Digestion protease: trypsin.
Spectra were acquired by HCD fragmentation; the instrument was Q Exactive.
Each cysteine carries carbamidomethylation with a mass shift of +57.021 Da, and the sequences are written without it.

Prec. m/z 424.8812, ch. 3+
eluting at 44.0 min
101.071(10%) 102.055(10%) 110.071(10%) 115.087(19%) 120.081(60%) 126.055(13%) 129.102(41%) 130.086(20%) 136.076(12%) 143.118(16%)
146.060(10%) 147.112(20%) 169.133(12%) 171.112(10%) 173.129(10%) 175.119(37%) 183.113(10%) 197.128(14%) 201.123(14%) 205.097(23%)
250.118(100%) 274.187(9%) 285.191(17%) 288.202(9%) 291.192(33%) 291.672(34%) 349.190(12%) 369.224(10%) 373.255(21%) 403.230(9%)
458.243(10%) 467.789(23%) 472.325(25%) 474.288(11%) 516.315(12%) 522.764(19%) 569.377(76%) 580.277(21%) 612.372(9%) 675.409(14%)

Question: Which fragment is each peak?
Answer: 175.119 [y1]; 369.224 [y3]; 349.190 [y6 2+]; 458.243 [y8 2+]; 522.764 [y9 2+]; 580.277 [y10 2+]; 201.123 [a2]; 102.055 [immonium E]; 120.081 [immonium F]

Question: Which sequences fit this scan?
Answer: LDEFAN[Deamidated]GRPPR
How sure: 98%
Next best: none

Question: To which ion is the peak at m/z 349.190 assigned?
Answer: m/z 349.190 is labelled y6 2+, which refers to the last 6 residues (NGRPPR), charge 2+.

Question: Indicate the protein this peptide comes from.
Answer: RRM domain-containing protein (D9Q98_002239, A0A9D4Z026), residues 329 to 339.